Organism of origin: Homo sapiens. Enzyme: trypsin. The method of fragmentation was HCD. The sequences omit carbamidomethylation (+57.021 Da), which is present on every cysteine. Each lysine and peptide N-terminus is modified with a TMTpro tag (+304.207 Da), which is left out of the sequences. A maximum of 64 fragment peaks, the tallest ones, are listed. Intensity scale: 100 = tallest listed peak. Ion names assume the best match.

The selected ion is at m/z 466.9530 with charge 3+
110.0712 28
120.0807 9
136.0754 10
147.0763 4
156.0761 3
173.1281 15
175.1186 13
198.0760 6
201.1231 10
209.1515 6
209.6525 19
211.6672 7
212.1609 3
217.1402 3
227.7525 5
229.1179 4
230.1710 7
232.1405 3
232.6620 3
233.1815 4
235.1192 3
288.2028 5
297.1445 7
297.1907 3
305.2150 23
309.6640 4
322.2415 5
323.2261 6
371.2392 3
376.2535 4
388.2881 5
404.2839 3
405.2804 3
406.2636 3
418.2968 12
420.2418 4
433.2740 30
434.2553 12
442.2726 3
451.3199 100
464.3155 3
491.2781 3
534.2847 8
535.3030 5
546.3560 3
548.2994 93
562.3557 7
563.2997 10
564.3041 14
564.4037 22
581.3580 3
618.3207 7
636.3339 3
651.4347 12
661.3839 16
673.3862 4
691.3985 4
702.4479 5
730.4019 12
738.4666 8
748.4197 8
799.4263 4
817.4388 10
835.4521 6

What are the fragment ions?
451.3199  y1 +K
564.4037  y2 +I
651.4347  y3 +S
738.4666  y4 +S
433.2740  b1 +Q
548.2994  b2 +D
661.3839  b3 +L
748.4197  b4 +S
835.4521  b5 +S
730.4019  b4-H2O
817.4388  b5-H2O
405.2804  a1
173.1281  int(LS-CO)
201.1231  int(LS)
229.1179  int(DL)
305.2150  tag ion

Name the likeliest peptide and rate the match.
QDLSSIK
Reliability: 0.98
Could also be: none